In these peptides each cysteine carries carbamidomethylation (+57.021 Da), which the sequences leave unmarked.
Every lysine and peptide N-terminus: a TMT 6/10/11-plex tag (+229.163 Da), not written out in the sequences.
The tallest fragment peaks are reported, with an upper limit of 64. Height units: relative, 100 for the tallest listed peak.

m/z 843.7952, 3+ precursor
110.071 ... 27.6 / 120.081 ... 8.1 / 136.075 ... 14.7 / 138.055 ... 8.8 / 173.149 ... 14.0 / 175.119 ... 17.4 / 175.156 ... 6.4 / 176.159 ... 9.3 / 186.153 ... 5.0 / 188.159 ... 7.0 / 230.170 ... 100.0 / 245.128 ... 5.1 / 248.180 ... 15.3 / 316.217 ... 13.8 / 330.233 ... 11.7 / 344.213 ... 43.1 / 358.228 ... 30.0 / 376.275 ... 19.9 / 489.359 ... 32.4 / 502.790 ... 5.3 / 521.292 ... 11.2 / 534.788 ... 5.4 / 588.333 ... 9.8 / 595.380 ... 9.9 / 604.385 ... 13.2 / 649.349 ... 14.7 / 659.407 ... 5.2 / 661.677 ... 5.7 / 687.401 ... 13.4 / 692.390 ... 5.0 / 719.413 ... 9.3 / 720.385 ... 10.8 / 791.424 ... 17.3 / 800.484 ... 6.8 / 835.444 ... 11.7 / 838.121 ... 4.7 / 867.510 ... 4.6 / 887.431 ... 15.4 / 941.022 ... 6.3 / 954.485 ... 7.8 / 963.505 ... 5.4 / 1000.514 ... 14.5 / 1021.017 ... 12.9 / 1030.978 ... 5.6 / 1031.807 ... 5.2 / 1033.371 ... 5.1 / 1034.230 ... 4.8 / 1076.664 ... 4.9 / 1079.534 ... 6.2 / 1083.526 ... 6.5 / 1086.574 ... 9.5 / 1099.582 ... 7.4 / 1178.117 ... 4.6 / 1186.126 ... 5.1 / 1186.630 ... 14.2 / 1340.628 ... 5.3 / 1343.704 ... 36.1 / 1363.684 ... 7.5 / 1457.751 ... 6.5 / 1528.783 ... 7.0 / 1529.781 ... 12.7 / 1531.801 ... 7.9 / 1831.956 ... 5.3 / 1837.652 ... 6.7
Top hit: QYQAAYEQELKDDLK (confidence 99%)
PTMs: only the fixed ones | Elemental formula: C105[13C]12H184N23[15N]3O35 | Theoretical neutral mass: 2528.3731 Da | Precursor mass error: -3.7 ppm | Explained intensity: 46% | Bonds covered: 13 of 14 | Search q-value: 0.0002 | Protein: Annexin A3 (Anxa3, O35639) | Residues: 59-73 | Taxon: Mus musculus | Residues the ladder does not order: Q8-E9
Annotation: 136.08 = Y immonium; 230.17 = tag ion; 330.23 = a1; 358.23 = b1; 376.28 = y1; 489.36 = y2; 521.29 = b2; 595.38 = y6++; 604.39 = y3; 649.35 = b3; 692.39 = a4; 719.41 = y4; 720.39 = b4; 791.42 = b5; 838.12 = prec-NH3+++; 941.02 = y12++; 954.49 = b6; 963.51 = b12++; 1021.02 = b13++; 1076.66 = y5; 1083.53 = b7; 1086.57 = y14++; 1340.63 = b9

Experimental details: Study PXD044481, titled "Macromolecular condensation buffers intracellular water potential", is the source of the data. The sample derives from Mus musculus. The sample: material: primary lung fibroblasts; tmt channels: control, hypoosmotic, hyperosmotic, low temperature, high temperature (duplicates) mixed in one run. Protease used: trypsin. Instrument: Q Exactive; fragmentation: HCD.